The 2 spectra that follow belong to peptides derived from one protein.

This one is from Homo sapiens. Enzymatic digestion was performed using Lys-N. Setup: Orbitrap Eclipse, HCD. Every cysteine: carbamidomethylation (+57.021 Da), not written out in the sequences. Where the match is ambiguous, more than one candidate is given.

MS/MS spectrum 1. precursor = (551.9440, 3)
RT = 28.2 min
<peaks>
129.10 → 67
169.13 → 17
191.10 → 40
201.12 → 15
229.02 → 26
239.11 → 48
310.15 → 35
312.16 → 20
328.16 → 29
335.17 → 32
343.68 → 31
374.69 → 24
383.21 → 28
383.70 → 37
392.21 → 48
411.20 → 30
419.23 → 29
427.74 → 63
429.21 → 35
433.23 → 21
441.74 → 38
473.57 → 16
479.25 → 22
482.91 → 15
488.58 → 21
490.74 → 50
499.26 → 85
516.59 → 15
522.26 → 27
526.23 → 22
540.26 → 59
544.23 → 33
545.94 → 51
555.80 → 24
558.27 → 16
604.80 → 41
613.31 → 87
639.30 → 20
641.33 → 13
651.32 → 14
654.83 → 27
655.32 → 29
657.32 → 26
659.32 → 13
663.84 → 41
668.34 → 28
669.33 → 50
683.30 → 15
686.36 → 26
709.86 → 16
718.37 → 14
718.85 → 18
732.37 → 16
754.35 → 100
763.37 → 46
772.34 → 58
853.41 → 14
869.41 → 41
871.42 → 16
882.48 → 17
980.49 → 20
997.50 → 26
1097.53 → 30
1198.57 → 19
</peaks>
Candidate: KGERQSPVDIDTHTA (prob. 99%)
Peak labels: y2 191.10, y3 328.16, y4 429.21, y5 544.23, y6 657.32, y7 772.34, y8 871.42, y14^2+ 763.37, b6 686.36, b6^2+ 343.68, b7^2+ 392.21, b8 882.48, b8^2+ 441.74, b9 997.50, b9^2+ 499.26, b10^2+ 555.80, b11^2+ 613.31, b12^2+ 663.84, b13^2+ 732.37, y3-H2O 310.15, y4-H2O 411.20, y5-H2O 526.23, y6-H2O 639.30, y8-H2O 853.41, b6-H2O 668.34, b6-NH3 669.33, b6-NH3^2+ 335.17, b7-H2O^2+ 383.21, b7-NH3^2+ 383.70, b8-NH3^2+ 433.23, b9-NH3 980.49, b9-NH3^2+ 490.74, b11-NH3^2+ 604.80, b12-H2O^2+ 654.83, b12-NH3^2+ 655.32, precursor-H2O^3+ 545.94, int. TH 239.11, int. PVD 312.16, int. PVDID 540.26

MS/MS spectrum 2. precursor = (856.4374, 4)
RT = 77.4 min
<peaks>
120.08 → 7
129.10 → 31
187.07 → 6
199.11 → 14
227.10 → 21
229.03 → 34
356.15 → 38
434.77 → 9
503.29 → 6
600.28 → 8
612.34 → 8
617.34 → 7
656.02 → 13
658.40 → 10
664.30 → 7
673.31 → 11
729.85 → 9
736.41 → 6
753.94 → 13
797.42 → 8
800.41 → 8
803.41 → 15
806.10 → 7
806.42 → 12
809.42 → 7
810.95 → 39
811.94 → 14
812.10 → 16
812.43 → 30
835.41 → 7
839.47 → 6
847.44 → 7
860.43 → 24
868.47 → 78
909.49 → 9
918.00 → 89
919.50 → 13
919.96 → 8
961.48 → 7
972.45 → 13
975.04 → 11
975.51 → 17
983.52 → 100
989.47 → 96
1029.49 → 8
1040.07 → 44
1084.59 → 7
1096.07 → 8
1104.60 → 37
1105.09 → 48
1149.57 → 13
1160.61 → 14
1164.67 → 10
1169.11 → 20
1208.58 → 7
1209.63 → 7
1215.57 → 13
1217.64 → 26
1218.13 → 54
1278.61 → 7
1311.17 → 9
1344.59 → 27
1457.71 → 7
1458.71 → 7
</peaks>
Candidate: KLNFNGEGEPEELMVDNWRPAQPLKNRQI (prob. 99%)
Peak labels: y5 658.40, y7^2+ 434.77, y10 1164.67, y12^2+ 753.94, y13^2+ 810.95, y14^2+ 868.47, y15^2+ 918.00, y15^3+ 612.34, y16^2+ 983.52, y16^3+ 656.02, y17^2+ 1040.07, y18^2+ 1104.60, y19^2+ 1169.11, y20^2+ 1217.64, y20^3+ 812.10, b4 503.29, b5 617.34, b7 803.41, b8 860.43, b9 989.47, b11 1215.57, b12 1344.59, b13 1457.71, y15-NH3^2+ 909.49, y18-NH3^2+ 1096.07, y19-NH3^2+ 1160.61, b9-NH3 972.45, b12-NH3^2+ 664.30, b15-H2O^2+ 835.41, a9 961.48, int. GE 187.07, int. EP-CO 199.11, int. EP 227.10, int. EPE 356.15, immonium F 120.08, y20^3+ isotope 812.43, y20^2+ isotope 1218.13, b13 isotope 1458.71

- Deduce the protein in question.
  Carbonic anhydrase 2 (CA2, P00918).

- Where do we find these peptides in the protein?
  KGERQSPVDIDTHTA (24-38), KLNFNGEGEPEELMVDNWRPAQPLKNRQI (227-255).

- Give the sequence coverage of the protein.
  In residues: 44 of 260, or 17%.